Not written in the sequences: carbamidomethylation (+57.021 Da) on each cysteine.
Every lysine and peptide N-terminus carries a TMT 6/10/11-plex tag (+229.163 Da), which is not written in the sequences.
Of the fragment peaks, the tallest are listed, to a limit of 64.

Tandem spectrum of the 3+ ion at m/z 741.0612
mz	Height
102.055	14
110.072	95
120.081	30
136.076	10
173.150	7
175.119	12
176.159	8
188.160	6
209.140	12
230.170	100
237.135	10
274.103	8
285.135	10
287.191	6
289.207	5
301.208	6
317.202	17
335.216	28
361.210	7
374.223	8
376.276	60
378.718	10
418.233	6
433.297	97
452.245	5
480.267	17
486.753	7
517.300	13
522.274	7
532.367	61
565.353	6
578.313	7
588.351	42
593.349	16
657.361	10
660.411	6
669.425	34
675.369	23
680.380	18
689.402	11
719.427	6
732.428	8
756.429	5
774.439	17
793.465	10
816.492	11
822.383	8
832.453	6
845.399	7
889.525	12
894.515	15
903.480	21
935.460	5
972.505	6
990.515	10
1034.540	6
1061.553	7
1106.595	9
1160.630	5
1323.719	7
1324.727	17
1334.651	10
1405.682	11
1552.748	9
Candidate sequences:
#1 MGVASVESASGEAFHVGK, 99%
Modifications: only the fixed ones
Mass error: +0.1 ppm
Intensity explained: 67%
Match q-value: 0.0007
Organism: Canis lupus
Observed mass: 2220.162 Da
Specificity: one end was not made by the enzyme
Fragment assignments: 230.17 tag ion; 433.30 y2; 110.07 imm H; 532.37 y3; 376.28 y1; 669.43 y4; 120.08 imm F; 335.22 y4(2+); 675.37 b5; 903.48 b7; 774.44 b6; 102.06 imm E; 517.30 b3; 209.14 int HV-28; 816.49 y5; 1405.68 b13; 237.14 int HV; 285.14 int FH; 657.36 b5-18; 1334.65 b12; 990.52 b8; 1552.75 b14; 274.10 int SGE; 361.21 b1; 1061.55 b9; 418.23 b2; 972.51 b8-18; 756.43 b6-18; 1160.63 y9

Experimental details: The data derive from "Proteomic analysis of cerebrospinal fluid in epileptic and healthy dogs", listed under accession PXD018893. Species sampled: Canis lupus familiaris. Proteins were subjected to digestion with trypsin. Spectra were acquired on Q Exactive Plus.